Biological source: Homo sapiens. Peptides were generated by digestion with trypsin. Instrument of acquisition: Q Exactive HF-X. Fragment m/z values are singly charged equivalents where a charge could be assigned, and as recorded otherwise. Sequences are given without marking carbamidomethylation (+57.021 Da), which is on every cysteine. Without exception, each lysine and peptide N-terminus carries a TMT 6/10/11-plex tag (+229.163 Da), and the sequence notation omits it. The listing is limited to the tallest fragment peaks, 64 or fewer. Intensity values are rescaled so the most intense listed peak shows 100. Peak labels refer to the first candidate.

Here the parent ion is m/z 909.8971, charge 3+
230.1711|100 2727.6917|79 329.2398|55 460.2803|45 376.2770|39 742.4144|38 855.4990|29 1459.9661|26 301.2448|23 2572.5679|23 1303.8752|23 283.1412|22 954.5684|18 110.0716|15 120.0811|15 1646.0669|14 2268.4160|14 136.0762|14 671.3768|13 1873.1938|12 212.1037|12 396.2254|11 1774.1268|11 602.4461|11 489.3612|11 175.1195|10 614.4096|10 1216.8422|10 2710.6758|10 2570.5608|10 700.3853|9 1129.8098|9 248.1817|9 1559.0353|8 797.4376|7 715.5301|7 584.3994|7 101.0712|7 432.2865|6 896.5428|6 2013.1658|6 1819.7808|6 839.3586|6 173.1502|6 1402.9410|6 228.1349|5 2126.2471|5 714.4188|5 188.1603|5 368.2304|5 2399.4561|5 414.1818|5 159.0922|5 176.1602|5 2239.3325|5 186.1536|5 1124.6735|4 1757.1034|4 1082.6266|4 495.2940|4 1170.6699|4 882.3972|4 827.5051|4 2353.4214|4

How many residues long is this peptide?
Residue count: 20.

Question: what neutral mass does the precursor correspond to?
2726.669 Da, from (m/z − 1.00728) × 3.

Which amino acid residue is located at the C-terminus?
Residue: lysine (K).

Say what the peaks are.
y_1 +K 376.2770, y_2 +I 489.3612, y_3 +L 602.4461, y_4 +L 715.5301, y_6 +GK 1129.8098, y_7 +S 1216.8422, y_8 +S 1303.8752, y_9 +V 1402.9410, y_10 +G 1459.9661, y_11 +V 1559.0353, y_12 +S 1646.0669, y_13 +Q 1774.1268, y_14 +V 1873.1938, y_18 2268.4160, y_19 +M 2399.4561, b_1 +V 329.2398, b_2 +M 460.2803, b_4 +PN 671.3768, b_5 +A 742.4144, b_6 +I 855.4990, b_7 +V 954.5684, b_8 +Q 1082.6266, b_16 2013.1658, b_17 +L 2126.2471, b_18 +L 2239.3325, y_13-NH3 1757.1034, a_1 301.2448, a_2 432.2865, a_5 714.4188, a_6 827.5051, precursor 2727.6917, int. PN 212.1037, int. VQ 228.1349, int. PNA 283.1412, int. PNAI 396.2254, int. MPNA 414.1818, int. PNAIV 495.2940, imm. Q 101.0712, tag ion 230.1711

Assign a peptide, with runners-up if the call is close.
VMPNAIVQSVGVSSGKLLIK (0.99)

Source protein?
Apoptosis-inducing factor 1, mitochondrial (AIFM1, O95831), residues 363 to 382.

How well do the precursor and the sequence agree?
Since the calculated m/z is 909.8973, the error works out to -0.2 ppm.

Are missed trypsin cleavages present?
The peptide has 1, after K16.